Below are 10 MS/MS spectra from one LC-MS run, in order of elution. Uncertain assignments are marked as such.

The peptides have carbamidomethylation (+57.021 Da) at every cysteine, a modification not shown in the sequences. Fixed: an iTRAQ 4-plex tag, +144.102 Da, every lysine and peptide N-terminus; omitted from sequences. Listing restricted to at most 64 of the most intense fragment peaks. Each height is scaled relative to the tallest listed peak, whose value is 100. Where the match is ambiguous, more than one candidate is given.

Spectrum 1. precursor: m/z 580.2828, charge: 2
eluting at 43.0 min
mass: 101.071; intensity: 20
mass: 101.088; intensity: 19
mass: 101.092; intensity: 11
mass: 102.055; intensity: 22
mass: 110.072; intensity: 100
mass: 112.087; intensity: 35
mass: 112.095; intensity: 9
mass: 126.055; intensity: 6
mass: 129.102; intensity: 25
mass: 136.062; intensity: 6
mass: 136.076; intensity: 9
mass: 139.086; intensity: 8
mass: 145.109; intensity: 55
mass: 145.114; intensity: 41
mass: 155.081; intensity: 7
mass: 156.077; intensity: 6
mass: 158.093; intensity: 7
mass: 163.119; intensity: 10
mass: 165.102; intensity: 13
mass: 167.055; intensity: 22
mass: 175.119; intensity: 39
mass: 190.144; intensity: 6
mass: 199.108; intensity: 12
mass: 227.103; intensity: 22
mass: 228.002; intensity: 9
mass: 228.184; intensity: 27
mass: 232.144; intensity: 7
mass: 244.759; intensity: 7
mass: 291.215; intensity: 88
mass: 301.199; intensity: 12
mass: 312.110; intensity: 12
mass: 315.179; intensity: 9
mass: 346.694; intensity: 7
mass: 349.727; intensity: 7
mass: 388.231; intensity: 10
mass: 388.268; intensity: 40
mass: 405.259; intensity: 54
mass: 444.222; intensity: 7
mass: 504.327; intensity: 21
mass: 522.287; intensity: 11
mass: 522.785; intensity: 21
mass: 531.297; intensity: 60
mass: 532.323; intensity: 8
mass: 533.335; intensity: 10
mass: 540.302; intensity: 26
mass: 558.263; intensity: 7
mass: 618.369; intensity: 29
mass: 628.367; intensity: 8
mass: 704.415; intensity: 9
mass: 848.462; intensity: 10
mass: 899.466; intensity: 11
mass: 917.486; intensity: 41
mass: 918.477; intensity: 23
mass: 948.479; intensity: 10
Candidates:
* S[+79.9663]TENVNK - 95%
Ions assigned: {"291.22": "y1", "405.26": "y2", "504.33": "y3", "618.37": "y4", "848.46": "y6", "312.11": "b1", "388.23": "y2-NH3", "315.18": "b2-H3PO4", "444.22": "b3-H3PO4", "558.26": "b4-H3PO4", "531.30": "precursor-H3PO4^2", "102.06": "Imm-E", "145.11": "whole tag"}

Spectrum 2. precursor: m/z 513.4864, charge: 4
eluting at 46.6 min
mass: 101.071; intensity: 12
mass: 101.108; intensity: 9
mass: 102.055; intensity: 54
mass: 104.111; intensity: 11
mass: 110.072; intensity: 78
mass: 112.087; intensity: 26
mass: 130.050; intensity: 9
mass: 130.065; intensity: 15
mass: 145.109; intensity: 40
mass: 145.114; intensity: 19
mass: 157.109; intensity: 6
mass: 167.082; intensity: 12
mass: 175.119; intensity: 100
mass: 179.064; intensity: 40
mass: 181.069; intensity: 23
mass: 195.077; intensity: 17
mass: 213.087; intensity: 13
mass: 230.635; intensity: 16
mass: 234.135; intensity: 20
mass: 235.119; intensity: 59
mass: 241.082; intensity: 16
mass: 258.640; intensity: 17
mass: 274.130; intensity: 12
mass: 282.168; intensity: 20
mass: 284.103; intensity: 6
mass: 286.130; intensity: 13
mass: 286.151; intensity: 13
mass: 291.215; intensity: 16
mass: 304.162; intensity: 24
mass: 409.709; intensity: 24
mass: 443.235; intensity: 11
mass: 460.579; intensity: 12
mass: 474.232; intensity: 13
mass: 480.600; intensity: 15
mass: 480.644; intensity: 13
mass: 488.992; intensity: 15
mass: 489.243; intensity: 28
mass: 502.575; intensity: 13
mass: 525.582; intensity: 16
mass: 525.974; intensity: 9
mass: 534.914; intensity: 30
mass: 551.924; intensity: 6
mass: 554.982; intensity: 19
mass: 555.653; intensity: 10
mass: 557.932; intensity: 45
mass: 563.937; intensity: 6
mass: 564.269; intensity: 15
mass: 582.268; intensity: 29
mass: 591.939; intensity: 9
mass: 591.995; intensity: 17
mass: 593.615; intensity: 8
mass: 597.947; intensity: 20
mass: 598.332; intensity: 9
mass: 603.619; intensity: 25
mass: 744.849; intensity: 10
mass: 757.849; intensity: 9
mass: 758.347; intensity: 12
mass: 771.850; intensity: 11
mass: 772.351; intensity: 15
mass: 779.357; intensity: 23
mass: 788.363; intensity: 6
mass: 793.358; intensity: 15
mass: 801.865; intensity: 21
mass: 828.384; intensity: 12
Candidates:
* HPS[+79.9663]WRSEETQERER - 90%
* HPSWRS[+79.9663]EETQERER - 10%
The doubt is over which residue is modified.
Ions assigned, taking the likeliest candidate: {"175.12": "y1", "304.16": "y2", "230.64": "y3^2", "409.71": "y6^2", "474.23": "y7^2", "582.27": "y9^2", "502.58": "y11^3", "282.17": "b1", "157.11": "y1-H2O", "286.15": "y2-H2O", "443.24": "y3-NH3", "744.85": "y11-NH3^2", "488.99": "precursor-H3PO4^4", "101.07": "Imm-Q", "102.06": "Imm-E", "110.07": "Imm-H", "112.09": "Imm-R-NH3", "145.11": "whole tag", "489.24": "precursor-H3PO4^4 isotope"}

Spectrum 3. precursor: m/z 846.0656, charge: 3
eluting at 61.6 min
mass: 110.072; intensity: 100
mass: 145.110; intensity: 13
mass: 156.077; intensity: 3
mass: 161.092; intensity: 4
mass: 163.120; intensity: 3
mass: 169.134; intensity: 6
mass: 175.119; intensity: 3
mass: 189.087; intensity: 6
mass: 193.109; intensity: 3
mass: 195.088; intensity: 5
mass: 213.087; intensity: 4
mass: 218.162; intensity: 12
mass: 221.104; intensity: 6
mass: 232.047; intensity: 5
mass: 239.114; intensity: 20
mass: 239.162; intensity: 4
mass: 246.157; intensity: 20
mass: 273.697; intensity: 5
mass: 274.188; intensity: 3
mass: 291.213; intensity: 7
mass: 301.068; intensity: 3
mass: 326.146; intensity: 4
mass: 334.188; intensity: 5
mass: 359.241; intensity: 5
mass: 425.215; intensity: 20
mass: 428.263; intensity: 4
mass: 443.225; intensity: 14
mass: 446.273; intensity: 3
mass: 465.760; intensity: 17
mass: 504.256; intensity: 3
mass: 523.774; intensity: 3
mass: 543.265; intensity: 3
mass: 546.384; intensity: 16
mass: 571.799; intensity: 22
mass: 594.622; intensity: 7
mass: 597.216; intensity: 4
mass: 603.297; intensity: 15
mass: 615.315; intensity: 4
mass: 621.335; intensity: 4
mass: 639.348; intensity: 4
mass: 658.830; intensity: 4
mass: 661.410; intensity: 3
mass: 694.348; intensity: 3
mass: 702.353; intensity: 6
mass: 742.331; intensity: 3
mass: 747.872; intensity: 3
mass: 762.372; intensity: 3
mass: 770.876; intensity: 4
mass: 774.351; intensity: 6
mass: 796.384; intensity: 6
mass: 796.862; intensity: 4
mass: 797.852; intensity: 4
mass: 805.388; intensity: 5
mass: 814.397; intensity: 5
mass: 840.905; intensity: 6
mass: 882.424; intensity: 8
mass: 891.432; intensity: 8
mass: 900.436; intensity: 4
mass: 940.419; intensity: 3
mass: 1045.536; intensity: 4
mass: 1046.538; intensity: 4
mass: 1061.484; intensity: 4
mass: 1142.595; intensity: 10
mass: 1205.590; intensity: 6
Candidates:
* TISSSSERGSS[+79.9663]PTHSATPVHTSV - 60%
* TISS[+79.9663]SSERGSSPTHSATPVHTSV - 10%
* TISSSSERGS[+79.9663]SPTHSATPVHTSV - 5%
* TISSS[+79.9663]SERGSSPTHSATPVHTSV - 5%
The doubt is over which residue is modified.
Ions assigned, taking the likeliest candidate: {"443.23": "y4", "639.35": "y6", "246.16": "b1", "359.24": "b2", "446.27": "b3", "425.22": "y4-H2O", "621.34": "y6-H2O", "428.26": "b3-H2O", "1205.59": "b11-H3PO4", "603.30": "b11-H3PO4^2", "702.35": "b13-H3PO4^2", "742.33": "b13-H2O^2", "770.88": "b14-H3PO4^2", "814.40": "b15-H3PO4^2", "900.44": "b17-H3PO4^2", "940.42": "b17-H2O^2", "218.16": "a1", "161.09": "TS-CO internal", "189.09": "TS internal", "221.10": "TH-H2O internal", "239.11": "TH internal", "326.15": "THS internal", "334.19": "PVH internal", "110.07": "Imm-H", "145.11": "whole tag"}

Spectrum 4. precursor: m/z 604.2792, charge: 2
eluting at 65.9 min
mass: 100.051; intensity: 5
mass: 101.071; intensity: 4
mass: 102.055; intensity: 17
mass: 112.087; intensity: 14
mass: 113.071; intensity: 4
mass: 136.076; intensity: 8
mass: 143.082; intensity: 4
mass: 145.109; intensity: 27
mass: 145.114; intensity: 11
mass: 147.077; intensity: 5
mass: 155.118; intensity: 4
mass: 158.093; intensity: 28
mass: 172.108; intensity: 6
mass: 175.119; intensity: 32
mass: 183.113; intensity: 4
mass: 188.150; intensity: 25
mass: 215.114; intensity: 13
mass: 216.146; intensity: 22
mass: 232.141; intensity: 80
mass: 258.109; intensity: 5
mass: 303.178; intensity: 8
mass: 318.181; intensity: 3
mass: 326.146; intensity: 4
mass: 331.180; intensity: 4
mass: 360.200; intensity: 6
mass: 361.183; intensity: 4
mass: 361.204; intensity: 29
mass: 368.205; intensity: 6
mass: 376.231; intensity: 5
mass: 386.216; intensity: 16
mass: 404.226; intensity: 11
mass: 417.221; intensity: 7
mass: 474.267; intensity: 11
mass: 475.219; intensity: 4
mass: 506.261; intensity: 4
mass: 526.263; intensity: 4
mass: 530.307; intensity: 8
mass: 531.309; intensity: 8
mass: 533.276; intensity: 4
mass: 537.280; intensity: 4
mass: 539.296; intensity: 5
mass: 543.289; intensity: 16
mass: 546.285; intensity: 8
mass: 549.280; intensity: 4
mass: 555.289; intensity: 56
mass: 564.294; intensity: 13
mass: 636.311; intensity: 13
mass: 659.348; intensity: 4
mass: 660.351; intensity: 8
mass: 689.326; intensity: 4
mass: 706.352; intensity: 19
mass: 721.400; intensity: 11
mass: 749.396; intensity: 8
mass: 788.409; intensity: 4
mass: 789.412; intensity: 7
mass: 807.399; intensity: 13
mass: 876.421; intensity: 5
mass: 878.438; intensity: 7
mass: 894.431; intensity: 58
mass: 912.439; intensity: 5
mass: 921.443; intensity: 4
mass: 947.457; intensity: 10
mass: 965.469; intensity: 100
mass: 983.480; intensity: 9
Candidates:
* ASTYS[+79.9663]LEGR - 99%
Ions assigned: {"175.12": "y1", "232.14": "y2", "361.18": "y3", "474.27": "y4", "216.15": "b1", "303.18": "b2", "404.23": "b3", "158.09": "y1-NH3", "215.11": "y2-NH3", "543.29": "y5-H3PO4", "706.35": "y6-H3PO4", "807.40": "y7-H3PO4", "894.43": "y8-H3PO4", "386.22": "b3-H2O", "549.28": "b4-H2O", "636.31": "b5-H3PO4", "749.40": "b6-H3PO4", "878.44": "b7-H3PO4", "188.15": "a1", "376.23": "a3", "555.29": "precursor-H3PO4^2", "102.06": "Imm-E", "112.09": "Imm-R-NH3", "136.08": "Imm-Y", "145.11": "whole tag"}

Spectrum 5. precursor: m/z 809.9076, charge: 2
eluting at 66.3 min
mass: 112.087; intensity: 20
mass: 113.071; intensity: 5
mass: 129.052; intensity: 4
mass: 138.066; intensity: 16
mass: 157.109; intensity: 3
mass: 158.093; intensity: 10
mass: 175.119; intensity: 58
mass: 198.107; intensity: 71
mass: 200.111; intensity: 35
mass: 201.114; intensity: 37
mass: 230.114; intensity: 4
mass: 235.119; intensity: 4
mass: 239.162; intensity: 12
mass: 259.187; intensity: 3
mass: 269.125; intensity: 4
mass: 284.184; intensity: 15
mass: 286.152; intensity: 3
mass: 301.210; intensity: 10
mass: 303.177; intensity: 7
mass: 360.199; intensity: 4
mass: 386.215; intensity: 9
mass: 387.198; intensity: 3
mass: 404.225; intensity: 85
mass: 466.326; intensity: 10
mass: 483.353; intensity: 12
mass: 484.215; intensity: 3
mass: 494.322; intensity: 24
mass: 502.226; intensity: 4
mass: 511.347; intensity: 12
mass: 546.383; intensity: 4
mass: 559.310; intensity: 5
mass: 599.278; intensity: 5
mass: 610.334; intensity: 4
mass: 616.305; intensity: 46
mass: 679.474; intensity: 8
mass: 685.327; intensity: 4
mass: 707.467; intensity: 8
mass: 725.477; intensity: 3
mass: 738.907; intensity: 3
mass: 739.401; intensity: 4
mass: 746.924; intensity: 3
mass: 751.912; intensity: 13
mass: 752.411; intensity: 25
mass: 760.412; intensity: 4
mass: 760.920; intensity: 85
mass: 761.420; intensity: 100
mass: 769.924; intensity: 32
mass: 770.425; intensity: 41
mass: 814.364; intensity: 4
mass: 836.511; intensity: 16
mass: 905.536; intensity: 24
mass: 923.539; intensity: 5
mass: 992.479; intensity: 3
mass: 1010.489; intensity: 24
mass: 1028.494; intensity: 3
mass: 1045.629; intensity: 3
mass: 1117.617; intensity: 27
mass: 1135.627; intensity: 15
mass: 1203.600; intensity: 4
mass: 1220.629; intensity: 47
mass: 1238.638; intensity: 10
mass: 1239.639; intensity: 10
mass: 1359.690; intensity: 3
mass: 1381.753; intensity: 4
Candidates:
* RPLPVES[+79.9663]PDTQR - 99%
Ions assigned: {"175.12": "y1", "303.18": "y2", "404.23": "y3", "616.31": "y5", "301.21": "b1", "511.35": "b3", "707.47": "b5", "836.51": "b6", "157.11": "y1-H2O", "158.09": "y1-NH3", "286.15": "y2-NH3", "386.22": "y3-H2O", "387.20": "y3-NH3", "502.23": "y4-NH3", "599.28": "y5-NH3", "685.33": "y6-H3PO4", "814.36": "y7-H3PO4", "1010.49": "y9-H3PO4", "1220.63": "y11-H3PO4", "494.32": "b3-NH3", "905.54": "b7-H3PO4", "1117.62": "b9-H3PO4", "559.31": "b9-H3PO4^2", "483.35": "a3", "679.47": "a5", "760.92": "precursor-H3PO4^2", "230.11": "TQ internal", "112.09": "Imm-R-NH3", "761.42": "precursor-H3PO4^2 isotope"}

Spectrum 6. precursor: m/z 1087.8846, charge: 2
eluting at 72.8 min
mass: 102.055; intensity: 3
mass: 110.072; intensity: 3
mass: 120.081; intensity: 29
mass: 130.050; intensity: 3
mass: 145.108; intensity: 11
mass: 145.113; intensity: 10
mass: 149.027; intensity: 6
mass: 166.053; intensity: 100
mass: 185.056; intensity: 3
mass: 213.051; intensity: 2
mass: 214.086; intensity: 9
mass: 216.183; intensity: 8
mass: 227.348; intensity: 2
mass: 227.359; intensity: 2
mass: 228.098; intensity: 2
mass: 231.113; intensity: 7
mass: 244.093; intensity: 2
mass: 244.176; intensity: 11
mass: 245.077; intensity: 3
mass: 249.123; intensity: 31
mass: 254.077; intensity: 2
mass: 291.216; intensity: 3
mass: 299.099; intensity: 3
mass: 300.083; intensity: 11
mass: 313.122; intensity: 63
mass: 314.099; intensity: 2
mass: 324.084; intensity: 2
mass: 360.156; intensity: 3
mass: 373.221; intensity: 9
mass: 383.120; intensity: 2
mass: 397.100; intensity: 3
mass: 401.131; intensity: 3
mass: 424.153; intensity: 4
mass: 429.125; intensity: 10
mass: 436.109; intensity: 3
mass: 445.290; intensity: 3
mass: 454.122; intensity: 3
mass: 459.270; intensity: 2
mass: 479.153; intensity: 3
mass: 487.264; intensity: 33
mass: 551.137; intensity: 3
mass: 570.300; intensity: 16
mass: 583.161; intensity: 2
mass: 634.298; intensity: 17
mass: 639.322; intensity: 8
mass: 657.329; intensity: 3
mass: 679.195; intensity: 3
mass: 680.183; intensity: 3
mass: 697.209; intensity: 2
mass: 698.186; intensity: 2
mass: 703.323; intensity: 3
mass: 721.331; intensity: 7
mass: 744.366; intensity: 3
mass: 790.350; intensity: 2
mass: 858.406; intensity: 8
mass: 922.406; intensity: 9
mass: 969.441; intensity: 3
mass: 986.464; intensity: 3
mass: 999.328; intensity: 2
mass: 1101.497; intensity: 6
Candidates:
* VENM[+15.9949]SSNQDGNDS[+79.9663]DEFM[+15.9949] - 95%
Ions assigned: {"166.05": "y1", "313.12": "y2", "244.18": "b1", "373.22": "b2", "487.26": "b3", "634.30": "b4", "721.33": "b5", "922.41": "b7", "249.12": "y2-CH4SO", "424.15": "y3-H2O", "570.30": "b4-CH4SO", "657.33": "b5-CH4SO", "703.32": "b5-H2O", "744.37": "b6-CH4SO", "790.35": "b6-H2O", "858.41": "b7-CH4SO", "986.46": "b8-CH4SO", "1101.50": "b9-CH4SO", "216.18": "a1", "459.27": "a3", "244.09": "EN internal", "245.08": "DE internal", "102.06": "Imm-E", "120.08": "Imm-F", "145.11": "whole tag"}

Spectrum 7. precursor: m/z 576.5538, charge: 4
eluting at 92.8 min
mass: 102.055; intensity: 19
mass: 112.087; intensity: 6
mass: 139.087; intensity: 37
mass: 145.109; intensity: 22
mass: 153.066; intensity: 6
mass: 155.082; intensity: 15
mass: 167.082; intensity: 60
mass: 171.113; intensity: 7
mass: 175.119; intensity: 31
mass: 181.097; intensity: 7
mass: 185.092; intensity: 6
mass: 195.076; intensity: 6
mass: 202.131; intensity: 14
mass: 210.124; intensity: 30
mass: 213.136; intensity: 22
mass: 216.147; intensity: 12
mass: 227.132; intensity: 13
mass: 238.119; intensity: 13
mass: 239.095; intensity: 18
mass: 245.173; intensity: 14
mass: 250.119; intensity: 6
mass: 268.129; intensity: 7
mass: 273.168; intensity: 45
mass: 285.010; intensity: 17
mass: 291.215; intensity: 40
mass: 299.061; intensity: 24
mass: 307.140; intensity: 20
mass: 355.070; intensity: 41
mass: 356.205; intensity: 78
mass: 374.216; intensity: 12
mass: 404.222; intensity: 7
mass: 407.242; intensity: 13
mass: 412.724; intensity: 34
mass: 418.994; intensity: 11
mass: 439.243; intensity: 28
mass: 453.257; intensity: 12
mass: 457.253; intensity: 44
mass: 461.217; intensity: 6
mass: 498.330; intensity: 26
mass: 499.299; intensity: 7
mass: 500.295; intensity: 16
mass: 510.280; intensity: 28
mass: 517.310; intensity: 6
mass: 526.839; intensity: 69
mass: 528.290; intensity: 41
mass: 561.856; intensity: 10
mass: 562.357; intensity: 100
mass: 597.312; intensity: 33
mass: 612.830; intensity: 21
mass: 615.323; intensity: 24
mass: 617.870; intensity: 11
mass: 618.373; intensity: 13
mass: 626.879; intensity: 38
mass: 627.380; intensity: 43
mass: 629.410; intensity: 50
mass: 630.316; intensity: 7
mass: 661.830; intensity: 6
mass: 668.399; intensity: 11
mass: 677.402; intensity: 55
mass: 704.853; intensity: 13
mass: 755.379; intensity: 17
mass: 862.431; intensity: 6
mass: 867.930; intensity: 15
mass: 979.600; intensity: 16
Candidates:
* GAPSASAS[+79.9663]PTEAGPLRPQIK - 95%
Ions assigned: {"291.22": "y1", "629.41": "y4", "498.33": "y7^2", "526.84": "y8^2", "562.36": "y9^2", "626.88": "y10^2", "677.40": "y11^2", "202.13": "b1", "273.17": "b2", "457.25": "b4", "528.29": "b5", "615.32": "b6", "617.87": "y10-H2O^2", "668.40": "y11-H2O^2", "439.24": "b4-H2O", "510.28": "b5-H2O", "597.31": "b6-H2O", "755.38": "b8-H3PO4", "245.17": "a2", "500.30": "a5", "155.08": "GP internal", "167.08": "PS-H2O internal", "185.09": "PS internal", "102.06": "Imm-E", "112.09": "Imm-R-NH3", "145.11": "whole tag", "618.37": "y10-H2O^2 isotope", "627.38": "y10^2 isotope"}

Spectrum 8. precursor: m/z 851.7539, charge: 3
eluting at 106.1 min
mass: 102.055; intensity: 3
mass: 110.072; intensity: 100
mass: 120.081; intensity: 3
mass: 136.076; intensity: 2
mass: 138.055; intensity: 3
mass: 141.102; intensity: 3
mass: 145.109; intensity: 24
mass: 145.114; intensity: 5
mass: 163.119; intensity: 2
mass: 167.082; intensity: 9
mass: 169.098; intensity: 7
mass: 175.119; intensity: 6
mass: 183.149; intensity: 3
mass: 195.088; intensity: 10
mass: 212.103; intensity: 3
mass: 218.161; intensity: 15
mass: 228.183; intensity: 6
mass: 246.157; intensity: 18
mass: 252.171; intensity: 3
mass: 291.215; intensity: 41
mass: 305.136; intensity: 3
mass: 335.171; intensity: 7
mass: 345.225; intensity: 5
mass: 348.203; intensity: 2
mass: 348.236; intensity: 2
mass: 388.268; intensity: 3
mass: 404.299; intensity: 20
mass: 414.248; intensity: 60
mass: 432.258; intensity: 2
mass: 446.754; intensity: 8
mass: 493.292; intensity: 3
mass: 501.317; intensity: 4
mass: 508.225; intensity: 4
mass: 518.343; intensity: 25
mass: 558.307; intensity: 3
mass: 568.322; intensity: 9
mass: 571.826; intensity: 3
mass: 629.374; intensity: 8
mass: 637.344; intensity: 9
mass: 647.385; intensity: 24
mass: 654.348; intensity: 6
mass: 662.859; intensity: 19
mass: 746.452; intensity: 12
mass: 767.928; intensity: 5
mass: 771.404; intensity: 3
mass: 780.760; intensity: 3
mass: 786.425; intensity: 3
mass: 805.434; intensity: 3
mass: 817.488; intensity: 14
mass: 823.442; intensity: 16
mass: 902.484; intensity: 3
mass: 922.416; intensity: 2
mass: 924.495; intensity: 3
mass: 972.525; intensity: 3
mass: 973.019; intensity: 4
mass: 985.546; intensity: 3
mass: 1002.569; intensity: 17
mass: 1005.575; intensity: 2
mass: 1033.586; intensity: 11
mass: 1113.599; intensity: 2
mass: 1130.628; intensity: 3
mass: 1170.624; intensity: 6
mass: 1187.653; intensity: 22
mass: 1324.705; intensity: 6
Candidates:
* TVS[+79.9663]PGSVS[+79.9663]PIHGQGQAVENLK - 80%
* TVS[+79.9663]PGS[+79.9663]VSPIHGQGQAVENLK - 20%
The doubt is over which residue is modified.
Ions assigned, taking the likeliest candidate: {"291.22": "y1", "404.30": "y2", "518.34": "y3", "647.39": "y4", "746.45": "y5", "817.49": "y6", "1002.57": "y8", "1130.63": "y9", "1187.65": "y10", "1324.71": "y11", "662.86": "y11^2", "767.93": "y13^2", "246.16": "b1", "345.23": "b2", "501.32": "y3-NH3", "629.37": "y4-H2O", "985.55": "y8-NH3", "1113.60": "y9-NH3", "1170.62": "y10-NH3", "654.35": "y11-NH3^2", "972.53": "y18-H3PO4^2", "414.25": "b3-H3PO4", "568.32": "b5-H3PO4", "218.16": "a1", "195.09": "HG internal", "348.20": "PIH internal", "102.06": "Imm-E", "110.07": "Imm-H", "145.11": "whole tag", "973.02": "y18-H3PO4^2 isotope"}

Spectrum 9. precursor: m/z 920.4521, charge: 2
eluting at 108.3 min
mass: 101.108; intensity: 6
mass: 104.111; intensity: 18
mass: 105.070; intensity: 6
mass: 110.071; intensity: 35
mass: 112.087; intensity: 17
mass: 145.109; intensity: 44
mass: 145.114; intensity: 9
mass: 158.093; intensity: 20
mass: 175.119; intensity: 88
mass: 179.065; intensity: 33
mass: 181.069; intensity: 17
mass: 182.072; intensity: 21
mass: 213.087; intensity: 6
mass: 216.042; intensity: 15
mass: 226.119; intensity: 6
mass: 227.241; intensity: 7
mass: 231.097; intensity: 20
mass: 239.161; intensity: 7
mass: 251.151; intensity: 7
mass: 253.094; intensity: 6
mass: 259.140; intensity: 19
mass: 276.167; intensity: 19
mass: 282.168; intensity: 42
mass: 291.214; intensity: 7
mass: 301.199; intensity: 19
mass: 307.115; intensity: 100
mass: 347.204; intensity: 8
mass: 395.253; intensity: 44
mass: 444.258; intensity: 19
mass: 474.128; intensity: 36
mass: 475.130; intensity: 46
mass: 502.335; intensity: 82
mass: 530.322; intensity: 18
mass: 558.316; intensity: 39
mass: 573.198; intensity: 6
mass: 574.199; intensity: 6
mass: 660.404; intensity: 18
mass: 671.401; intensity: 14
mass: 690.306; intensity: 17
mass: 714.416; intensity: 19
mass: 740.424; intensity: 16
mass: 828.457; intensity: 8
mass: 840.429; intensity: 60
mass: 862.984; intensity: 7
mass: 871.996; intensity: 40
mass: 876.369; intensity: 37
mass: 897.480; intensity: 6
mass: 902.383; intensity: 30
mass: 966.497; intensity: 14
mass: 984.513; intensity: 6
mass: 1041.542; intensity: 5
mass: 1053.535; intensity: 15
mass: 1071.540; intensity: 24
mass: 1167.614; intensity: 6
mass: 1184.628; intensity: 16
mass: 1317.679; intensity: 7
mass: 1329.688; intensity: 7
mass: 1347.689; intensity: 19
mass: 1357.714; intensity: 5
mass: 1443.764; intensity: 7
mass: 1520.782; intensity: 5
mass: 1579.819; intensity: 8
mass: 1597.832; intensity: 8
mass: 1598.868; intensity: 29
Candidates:
* HLYISSS[+79.9663]NPDLITR - 80%
* HLYISS[+79.9663]SNPDLITR - 5%
The doubt is over which residue is modified.
Ions assigned, taking the likeliest candidate: {"175.12": "y1", "276.17": "y2", "502.34": "y4", "714.42": "y6", "828.46": "y7", "282.17": "b1", "395.25": "b2", "558.32": "b3", "671.40": "b4", "158.09": "y1-NH3", "259.14": "y2-NH3", "897.48": "y8-H3PO4", "984.51": "y9-H3PO4", "1071.54": "y10-H3PO4", "1184.63": "y11-H3PO4", "1347.69": "y12-H3PO4", "740.42": "b5-H2O", "530.32": "a3", "110.07": "Imm-H", "112.09": "Imm-R-NH3", "145.11": "whole tag"}

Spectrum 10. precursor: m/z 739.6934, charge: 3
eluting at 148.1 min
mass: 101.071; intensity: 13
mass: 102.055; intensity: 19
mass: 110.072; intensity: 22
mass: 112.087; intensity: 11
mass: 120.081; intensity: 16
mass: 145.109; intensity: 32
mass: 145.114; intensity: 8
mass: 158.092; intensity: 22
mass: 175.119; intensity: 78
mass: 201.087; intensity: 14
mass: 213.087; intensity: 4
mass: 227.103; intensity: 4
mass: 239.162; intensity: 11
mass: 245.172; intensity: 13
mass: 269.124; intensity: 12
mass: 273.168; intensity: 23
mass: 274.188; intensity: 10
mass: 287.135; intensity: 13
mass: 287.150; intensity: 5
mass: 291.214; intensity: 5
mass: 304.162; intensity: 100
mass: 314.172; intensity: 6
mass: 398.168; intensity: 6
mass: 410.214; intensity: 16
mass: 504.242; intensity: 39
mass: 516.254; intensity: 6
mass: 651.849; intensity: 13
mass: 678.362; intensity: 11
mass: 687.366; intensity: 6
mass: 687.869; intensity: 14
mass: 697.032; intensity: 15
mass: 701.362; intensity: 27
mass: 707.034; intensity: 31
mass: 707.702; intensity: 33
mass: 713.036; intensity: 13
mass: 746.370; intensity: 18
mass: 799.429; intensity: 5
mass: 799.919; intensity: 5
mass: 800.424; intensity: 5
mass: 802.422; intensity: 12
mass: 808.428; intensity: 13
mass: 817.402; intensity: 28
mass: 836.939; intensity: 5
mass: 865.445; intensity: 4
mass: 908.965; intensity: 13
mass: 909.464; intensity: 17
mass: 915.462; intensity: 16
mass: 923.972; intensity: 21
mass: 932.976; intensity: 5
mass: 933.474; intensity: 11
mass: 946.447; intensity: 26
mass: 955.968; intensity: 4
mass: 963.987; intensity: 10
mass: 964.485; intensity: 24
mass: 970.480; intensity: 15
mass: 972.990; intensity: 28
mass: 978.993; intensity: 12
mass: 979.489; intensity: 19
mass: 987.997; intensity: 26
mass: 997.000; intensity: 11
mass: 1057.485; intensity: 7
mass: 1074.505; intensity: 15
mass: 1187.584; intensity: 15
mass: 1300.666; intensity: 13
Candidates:
* QSSS[+79.9663]FRLLQEALEAEER - 75%
* QS[+79.9663]SSFRLLQEALEAEER - 15%
* QSS[+79.9663]SFRLLQEALEAEER - 5%
The doubt is over which residue is modified.
Ions assigned, taking the likeliest candidate: {"175.12": "y1", "304.16": "y2", "504.24": "y4", "746.37": "y6", "817.40": "y7", "946.45": "y8", "1074.51": "y9", "1187.58": "y10", "1300.67": "y11", "802.42": "y13^2", "273.17": "b1", "158.09": "y1-NH3", "287.14": "y2-NH3", "1057.49": "y9-NH3", "836.94": "y14-H3PO4^2", "923.97": "y16-H3PO4^2", "516.25": "b4-H3PO4", "410.21": "b6-H3PO4^2", "651.85": "b10-H3PO4^2", "687.37": "b11-H3PO4^2", "808.43": "b13-H3PO4^2", "972.99": "b16-H3PO4^2", "245.17": "a1", "707.03": "precursor-H3PO4^3", "201.09": "EA internal", "314.17": "EAL internal", "101.07": "Imm-Q", "102.06": "Imm-E", "112.09": "Imm-R-NH3", "120.08": "Imm-F", "145.11": "whole tag"}

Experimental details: The sample is from Mus musculus. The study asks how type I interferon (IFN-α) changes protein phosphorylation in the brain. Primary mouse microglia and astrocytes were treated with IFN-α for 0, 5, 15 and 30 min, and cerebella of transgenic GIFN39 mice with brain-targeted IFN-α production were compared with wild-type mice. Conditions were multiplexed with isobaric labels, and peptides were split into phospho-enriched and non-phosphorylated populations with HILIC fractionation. Experimental condition: material: primary astrocytes; extract: singly phosphorylated peptides; fraction: 2. Digestion protease: trypsin. The mass spectrometer was Q Exactive.